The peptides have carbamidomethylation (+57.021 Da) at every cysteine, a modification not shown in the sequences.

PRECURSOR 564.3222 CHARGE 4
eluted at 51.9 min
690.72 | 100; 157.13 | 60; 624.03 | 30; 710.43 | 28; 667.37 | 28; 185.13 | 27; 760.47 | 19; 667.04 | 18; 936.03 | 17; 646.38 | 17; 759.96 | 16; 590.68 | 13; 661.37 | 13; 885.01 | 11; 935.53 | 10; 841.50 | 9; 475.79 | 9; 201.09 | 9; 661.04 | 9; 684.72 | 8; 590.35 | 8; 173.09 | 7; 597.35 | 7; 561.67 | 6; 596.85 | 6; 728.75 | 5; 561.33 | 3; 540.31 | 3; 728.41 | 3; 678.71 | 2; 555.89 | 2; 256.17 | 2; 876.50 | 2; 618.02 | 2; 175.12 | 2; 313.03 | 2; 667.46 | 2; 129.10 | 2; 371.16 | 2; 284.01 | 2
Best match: ALAETSYVKVLEHVVRVNAR
P(correct): 0.99
Could also be: none found
PTMs: none; Elemental formula: C100H168N30O29; Monoisotopic mass: 2253.2593 Da; Bond coverage: 13 of 19; Neutral mass: 2253.260 Da; Order not fixed by the main ion series: H13-A19
Fragment ions: y18 3+ = 690.72, a2 = 157.13, y16 3+ = 624.03, y12 2+ = 710.43, y17 3+ M+1 = 667.37, b2 = 185.13, y13 2+ M+1 = 760.47, y17 3+ = 667.04, y16 2+ M+1 = 936.03, y11 2+ = 646.38, y13 2+ = 759.96, y15 3+ M+1 = 590.68, y15 2+ = 885.01, y16 2+ = 935.53, y14 2+ = 841.50, y8 2+ = 475.79, internal AE = 201.09, y15 3+ = 590.35, internal AE-CO = 173.09, y10 2+ M+1 = 597.35, y10 2+ = 596.85, y19 3+ M+1 = 728.75, y14 3+ = 561.33, y9 2+ = 540.31, y19 3+ = 728.41, b3 = 256.17, y15-NH3 2+ = 876.50, y1 = 175.12

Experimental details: Species of origin: Homo sapiens. Proteins were digested with trypsin. Method used for fragmentation: HCD.